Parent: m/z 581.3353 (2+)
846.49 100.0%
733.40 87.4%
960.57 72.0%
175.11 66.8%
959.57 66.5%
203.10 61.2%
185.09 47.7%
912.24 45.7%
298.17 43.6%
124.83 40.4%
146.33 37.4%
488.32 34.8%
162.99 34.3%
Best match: TTLLNMLLSR
Confidence in the match: 90%
PTMs: none; Elemental formula: C50H92N14O15S; Precursor mass error: -2.3 ppm; Protein's organism: Caenorhabditis elegans; Stretches of unproven order: N5-M6, L7-R10
Labelled peaks:
  846.49 y7
  733.40 y6
  960.57 y8 isotope
  175.11 a2
  959.57 y8
  203.10 b2
  185.09 b2-H2O
  298.17 b3-H2O
  488.32 y4

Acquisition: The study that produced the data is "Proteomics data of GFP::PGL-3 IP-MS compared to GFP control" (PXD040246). The sample material stems from Caenorhabditis elegans. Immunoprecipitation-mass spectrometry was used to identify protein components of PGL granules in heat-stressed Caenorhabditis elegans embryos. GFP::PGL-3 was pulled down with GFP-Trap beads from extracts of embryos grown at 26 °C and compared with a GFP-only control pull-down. The digest was prepared with trypsin. The spectra come from Orbitrap Exploris 480, and fragmentation was by HCD.